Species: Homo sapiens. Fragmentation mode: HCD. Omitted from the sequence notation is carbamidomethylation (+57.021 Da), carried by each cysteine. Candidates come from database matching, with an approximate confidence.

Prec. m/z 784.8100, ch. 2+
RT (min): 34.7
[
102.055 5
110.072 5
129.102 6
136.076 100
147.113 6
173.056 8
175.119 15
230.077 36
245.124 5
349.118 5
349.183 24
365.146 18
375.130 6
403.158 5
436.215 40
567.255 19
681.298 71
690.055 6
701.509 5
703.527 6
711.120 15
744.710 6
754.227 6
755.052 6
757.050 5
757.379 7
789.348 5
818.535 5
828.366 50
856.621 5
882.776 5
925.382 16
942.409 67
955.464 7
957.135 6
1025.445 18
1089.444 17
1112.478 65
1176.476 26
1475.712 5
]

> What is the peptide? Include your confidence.
DGGYSM(ox)NFNMSSSR (confidence 99%)

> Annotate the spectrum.
136.076 is Y immonium, 173.056 is b2, 175.119 is y1, 230.077 is b3, 245.124 is y2-NH3, 349.118 is int(SM(ox)N), 349.183 is y3, 365.146 is int(GGYS), 375.130 is b4-H2O, 436.215 is y4, 567.255 is y5, 681.298 is y6, 828.366 is y7, 925.382 is y8-NH3, 942.409 is y8, 1025.445 is y9-CH4SO, 1089.444 is y9, 1112.478 is y10-CH4SO, 1176.476 is y10

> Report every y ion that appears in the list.
y1, y3, y4, y5, y6, y7, y8, y9 and y10.

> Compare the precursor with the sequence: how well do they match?
The m/z should be 784.8088 in theory, so the error is +1.5 ppm.

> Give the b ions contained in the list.
b2 and b3.